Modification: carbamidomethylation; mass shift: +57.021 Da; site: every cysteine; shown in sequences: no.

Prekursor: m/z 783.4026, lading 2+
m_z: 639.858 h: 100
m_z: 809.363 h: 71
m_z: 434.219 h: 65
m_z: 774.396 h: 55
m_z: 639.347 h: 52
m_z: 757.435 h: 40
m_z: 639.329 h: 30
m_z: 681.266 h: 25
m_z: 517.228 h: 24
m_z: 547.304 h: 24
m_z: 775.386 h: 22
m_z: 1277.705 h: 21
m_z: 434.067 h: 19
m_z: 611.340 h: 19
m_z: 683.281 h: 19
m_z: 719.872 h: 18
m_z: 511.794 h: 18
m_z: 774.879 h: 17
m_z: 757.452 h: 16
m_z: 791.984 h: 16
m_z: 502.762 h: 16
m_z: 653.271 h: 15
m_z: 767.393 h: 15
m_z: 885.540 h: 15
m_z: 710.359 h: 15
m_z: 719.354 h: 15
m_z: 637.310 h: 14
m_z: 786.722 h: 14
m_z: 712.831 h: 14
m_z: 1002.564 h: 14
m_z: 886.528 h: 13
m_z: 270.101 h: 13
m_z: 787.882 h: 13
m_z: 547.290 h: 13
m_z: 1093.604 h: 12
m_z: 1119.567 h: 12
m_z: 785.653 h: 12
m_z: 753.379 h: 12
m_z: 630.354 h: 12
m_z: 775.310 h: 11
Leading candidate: GACPSAHKPLLGTEK (confident)
Modifications: only the fixed ones; Molecular formula: C67H112N20O21S; Monoisotopic mass: 1564.8032 Da; Precursor mass error: -8.0 ppm; Explained intensity: 50%; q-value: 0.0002; Neutral mass: 1564.791 Da; Residues the ladder does not order: G1-C3, P4-S5, P9-L10, G12-E14
Annotated peaks:
809.36  b8
434.22  y4
774.40  p-H2O^2+
639.35  y12^2+
681.27  b7
547.30  y5
775.39  p-NH3^2+ isotope
1277.71  y12
511.79  y9^2+
774.88  p-NH3^2+
757.45  y7
653.27  a7
885.54  y8
710.36  b14^2+
637.31  b13-NH3^2+
1093.60  y10
630.35  y12-H2O^2+

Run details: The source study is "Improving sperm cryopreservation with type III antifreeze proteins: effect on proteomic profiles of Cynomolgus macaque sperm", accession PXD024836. Experimental condition: organism: Macaca fascicularis; material: sperm. The protease used was trypsin. The spectra were recorded on timsTOF Pro.